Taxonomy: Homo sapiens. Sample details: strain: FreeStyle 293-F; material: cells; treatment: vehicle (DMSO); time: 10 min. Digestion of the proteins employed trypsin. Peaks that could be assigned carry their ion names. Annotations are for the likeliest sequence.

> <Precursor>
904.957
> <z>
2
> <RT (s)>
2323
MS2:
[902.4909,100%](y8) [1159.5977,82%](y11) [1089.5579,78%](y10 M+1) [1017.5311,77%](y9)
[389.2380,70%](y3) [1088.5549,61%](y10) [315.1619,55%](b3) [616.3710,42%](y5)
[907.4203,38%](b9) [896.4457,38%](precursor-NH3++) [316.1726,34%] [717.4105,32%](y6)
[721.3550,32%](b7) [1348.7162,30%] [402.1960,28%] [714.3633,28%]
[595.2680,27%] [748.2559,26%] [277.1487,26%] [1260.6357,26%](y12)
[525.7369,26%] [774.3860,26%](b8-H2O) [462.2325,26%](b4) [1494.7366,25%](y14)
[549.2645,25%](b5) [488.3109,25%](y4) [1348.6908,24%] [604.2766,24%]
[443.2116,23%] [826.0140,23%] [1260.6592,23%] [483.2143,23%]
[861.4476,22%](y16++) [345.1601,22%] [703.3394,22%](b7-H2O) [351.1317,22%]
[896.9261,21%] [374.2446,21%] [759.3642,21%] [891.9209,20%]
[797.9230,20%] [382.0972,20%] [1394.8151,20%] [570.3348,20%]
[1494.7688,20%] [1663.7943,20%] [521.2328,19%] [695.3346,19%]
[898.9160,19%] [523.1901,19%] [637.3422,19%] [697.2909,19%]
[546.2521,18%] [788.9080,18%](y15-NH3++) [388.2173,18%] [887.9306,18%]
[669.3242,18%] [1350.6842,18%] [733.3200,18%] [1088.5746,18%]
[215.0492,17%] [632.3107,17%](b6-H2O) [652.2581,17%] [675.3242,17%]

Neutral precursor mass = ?
Applying (m/z − 1.00728) × 2 yields 1807.899 Da.

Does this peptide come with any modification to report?
No reportable modification.

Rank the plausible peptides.
SQVFSTAADGQTQVEIK
Estimated probability: 0.99
Next best: none

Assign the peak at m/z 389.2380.
Ion y3 is the peak at m/z 389.2380: the last 3 residues (EIK), charge 1+.

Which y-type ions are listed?
y3, y4, y5, y6, y8, y9, y10, y11, y12, y14 and y16.

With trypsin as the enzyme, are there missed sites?
Missed cleavages: none.